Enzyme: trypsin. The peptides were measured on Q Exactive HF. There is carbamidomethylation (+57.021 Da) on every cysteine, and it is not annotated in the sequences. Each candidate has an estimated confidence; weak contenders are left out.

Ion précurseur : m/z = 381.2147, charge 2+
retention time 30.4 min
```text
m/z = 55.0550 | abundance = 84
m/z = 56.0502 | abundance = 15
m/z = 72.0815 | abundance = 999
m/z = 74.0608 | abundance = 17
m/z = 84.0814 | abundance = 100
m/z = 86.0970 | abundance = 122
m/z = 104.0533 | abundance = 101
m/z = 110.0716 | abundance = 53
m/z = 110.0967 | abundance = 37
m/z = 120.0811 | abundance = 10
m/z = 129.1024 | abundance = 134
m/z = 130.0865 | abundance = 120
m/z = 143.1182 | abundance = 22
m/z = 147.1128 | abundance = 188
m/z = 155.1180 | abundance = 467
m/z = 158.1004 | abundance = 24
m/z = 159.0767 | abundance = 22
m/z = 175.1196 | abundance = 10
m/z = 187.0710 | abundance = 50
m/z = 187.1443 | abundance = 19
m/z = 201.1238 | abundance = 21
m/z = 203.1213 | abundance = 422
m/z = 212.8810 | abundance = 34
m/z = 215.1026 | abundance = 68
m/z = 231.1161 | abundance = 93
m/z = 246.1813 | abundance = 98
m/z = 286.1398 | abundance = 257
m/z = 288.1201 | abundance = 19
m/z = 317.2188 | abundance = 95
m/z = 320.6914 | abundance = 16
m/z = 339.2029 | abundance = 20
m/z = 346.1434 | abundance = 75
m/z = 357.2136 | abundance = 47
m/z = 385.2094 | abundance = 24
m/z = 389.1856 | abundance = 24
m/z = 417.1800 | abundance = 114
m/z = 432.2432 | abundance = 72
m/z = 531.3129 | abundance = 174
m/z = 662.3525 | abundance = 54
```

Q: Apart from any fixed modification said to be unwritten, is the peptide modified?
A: None to report.

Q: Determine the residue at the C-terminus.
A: K = lysine.

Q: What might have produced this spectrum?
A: VMVDAVK
Confidence in the match: 0.99

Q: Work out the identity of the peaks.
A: 72.08: immonium V, 84.08: immonium K-NH3, 104.05: immonium M, 129.10: y1-H2O+, 130.09: y1-NH3+, 147.11: y1+, 159.08: int(DA-CO), 187.07: int(DA), 203.12: a2+, 215.10: int(VD), 231.12: b2+, 246.18: y2+, 286.14: int(VDA), 317.22: y3+, 346.14: int(MVD), 385.21: int(VDAV), 417.18: int(MVDA), 432.24: y4+, 531.31: y5+, 662.35: y6+

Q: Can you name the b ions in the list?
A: b2.

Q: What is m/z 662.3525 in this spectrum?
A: m/z 662.3525 is labelled y6+, which refers to the last 6 residues (MVDAVK), charge 1+.

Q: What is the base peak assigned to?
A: The ion immonium V gives the peak at m/z 72.0815; it corresponds to the immonium ion of valine.